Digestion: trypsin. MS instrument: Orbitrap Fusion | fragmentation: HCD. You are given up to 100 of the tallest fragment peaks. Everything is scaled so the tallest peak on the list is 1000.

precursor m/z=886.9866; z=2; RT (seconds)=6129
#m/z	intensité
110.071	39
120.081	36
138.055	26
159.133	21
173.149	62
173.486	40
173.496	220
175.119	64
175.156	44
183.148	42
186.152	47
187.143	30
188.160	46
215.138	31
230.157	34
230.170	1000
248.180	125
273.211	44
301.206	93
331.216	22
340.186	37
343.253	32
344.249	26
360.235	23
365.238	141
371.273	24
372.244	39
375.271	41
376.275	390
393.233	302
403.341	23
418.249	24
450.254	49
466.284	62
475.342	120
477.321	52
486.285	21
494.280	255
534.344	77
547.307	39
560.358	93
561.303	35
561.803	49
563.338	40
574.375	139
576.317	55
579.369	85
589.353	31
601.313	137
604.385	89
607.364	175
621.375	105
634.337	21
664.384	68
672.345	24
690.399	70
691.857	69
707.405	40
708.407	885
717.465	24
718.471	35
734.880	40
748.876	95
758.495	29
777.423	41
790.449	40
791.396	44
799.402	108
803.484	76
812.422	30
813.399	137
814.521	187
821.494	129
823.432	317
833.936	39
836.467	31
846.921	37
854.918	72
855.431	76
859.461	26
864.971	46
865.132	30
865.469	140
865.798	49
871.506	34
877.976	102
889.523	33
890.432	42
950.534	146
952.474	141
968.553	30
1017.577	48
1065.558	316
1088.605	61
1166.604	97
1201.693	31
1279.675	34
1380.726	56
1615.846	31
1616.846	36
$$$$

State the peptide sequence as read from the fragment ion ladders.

The precursor has m/z 886.9866 and charge 2+, which gives a neutral mass of 1771.959 Da.

y-ion ladder, read starting at the C-terminus, from H2O plus a proton (19.018):
y1 376.275: +357.257 = K(+229.16)
y2 477.321: +101.046 = T
y3 534.344: +57.023 = G
y4 621.375: +87.031 = S
y6 823.432: +202.057 = a gap consistent with D + S
y7 952.474: +129.042 = E
y9 1166.604: +214.130 = a gap consistent with L/I + T
y10 1279.675: +113.071 = L/I
y11 1380.726: +101.051 = T
Final y -> MH+: 392.24 = Y with the terminal +229.16

The b ions, taken from the N-terminus, build up from a proton (1.007):
b1 393.233: +392.226 = Y with the terminal +229.16
b2 494.280: +101.047 = T
b3 607.364: +113.084 = L/I
b4 708.407: +101.043 = T
b5 821.494: +113.087 = L/I
b6 950.534: +129.040 = E
b7 1065.558: +115.024 = a mass that would fit D

Given the precursor mass, the b ion at 1065.558 and the y ion at 621.375 break bonds that are 87.04 apart: S

These singly charged ions give only part of the sequence: [TMT6plex]-YTLTLE{115.024}SSGTK[TMT6plex]. L is written for L/I.

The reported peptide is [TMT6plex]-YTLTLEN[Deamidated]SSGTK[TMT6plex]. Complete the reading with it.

The gap of 115.024 is N[Deamidated], calculated 115.027.
Calculated mass 1771.961 Da; observed 1771.959 Da.

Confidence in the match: fairly confident, 85%
Fragment matches:
230.170  tag ion
708.407  b4
376.275  y1
823.432  y6
1065.558  b7
393.233  b1
494.280  b2
607.364  b3
950.534  b6
365.238  a1
952.474  y7
821.494  b5
621.375  y4
877.976  precursor-H2O++
1166.604  y9
579.369  a3
534.344  y3
803.484  b5-H2O
690.399  b4-H2O
466.284  a2
1380.726  y11
477.321  y2
1279.675  y10
215.138  int. TL
589.353  b3-H2O
187.143  int. TL-CO